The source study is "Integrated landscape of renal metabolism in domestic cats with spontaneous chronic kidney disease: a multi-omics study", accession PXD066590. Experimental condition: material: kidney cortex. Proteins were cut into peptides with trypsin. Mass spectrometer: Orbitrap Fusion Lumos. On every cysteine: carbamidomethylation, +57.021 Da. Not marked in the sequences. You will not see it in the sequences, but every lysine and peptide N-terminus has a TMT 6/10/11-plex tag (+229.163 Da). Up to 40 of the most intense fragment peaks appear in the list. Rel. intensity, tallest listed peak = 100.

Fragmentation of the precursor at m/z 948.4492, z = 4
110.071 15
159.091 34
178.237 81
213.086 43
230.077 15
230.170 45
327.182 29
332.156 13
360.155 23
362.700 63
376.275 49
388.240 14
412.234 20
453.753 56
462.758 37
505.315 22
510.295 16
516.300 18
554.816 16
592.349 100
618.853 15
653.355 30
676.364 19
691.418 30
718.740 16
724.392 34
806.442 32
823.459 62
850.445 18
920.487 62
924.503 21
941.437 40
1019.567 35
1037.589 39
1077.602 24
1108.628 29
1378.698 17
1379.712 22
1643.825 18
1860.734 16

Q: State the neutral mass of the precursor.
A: 3789.768 Da, which is the difference m/z − 1.00728 multiplied by 4.

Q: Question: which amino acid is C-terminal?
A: Residue: lysine (K).

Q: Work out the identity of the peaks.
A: y1 +K (376.28); y2 +E (505.32); y3 +S (592.35); y4 +V (691.42); y5 +D (806.44); y6 +N (920.49); y10 (1378.70); b2 +AS (388.24); b4 +AG (516.30); b5 +H (653.36); b5 2+ (327.18); b6 +A (724.39); b6 2+ (362.70); b7 +V (823.46); b7 2+ (412.23); b8 +T (924.50); b8 2+ (462.76); b9 +I (1037.59); b10 +A (1108.63); b10 2+ (554.82); b11 2+ +Q (618.85); b12 2+ +D (676.36); b18 2+ (941.44); b8-H2O 2+ (453.75); b9-H2O 2+ (510.30); int(DP) (213.09); int(ND) (230.08); int(PDF) (360.16); imm H (110.07); imm W (159.09); tag ion (230.17); y10 13C (1379.71)

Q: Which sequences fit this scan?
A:
- ASAGHAVTIAQDDGGADDWETDPDFVNDVSEK | 0.99